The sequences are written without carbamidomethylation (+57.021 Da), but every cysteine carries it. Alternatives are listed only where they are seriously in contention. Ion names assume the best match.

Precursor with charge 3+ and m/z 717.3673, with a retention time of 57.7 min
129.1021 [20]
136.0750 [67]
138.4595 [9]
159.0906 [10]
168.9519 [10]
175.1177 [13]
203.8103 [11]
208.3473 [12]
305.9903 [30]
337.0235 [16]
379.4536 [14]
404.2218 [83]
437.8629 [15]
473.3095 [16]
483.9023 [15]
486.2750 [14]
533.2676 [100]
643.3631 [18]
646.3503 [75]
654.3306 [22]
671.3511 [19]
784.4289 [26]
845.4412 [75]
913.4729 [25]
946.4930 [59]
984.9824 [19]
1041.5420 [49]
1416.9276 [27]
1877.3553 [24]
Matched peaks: 533.27 y5; 404.22 y4; 845.44 y8; 646.35 y6; 136.08 imm Y; 946.49 y9; 1041.54 b8; 784.43 b6; 913.47 b7; 654.33 b5-NH3; 671.35 b5; 175.12 y1; 159.09 imm W
ID: KIDQWLEQYTQAIETAGR - 0.99
Mods: none
Theoretical neutral mass: 2149.0804 Da
Intensity explained: 70%

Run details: Source species: Homo sapiens. The experiment used HCD for fragmentation.